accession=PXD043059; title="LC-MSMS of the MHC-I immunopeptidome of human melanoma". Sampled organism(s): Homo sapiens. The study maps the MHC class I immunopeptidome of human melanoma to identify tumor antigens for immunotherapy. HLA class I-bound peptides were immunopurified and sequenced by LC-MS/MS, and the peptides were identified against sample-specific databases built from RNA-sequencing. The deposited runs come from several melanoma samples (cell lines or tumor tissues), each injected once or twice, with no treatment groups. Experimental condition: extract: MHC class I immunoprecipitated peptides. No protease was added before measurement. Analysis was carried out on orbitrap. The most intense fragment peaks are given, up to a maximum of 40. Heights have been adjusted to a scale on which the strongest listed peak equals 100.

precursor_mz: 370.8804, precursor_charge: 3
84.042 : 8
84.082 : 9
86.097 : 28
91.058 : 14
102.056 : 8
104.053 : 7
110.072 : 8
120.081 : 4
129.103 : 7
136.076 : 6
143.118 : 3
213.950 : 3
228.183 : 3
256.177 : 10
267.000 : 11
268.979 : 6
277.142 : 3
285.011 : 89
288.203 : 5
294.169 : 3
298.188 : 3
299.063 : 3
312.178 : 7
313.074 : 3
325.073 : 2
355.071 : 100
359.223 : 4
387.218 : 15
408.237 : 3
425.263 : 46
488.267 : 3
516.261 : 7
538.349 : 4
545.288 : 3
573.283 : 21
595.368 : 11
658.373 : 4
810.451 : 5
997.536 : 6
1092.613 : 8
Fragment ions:
425.263  y3
86.097  immonium L/I
573.283  b5
387.218  b3
595.368  y5
256.177  b2
102.056  immonium E
110.072  immonium H
516.261  b4
104.053  immonium M
288.203  y2
538.349  y4
359.223  a3
228.183  a2
298.188  y5²⁺
545.288  a5
408.237  y3-NH3
488.267  a4
ID: RVMEGLHRL - 99%
Mods: none
Precursor error: +5.9 ppm
Explained intensity: 38%
Bonds covered: 6 of 8
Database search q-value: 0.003
Species: Homo sapiens
Stretches of unproven order: R1-V2, R8-L9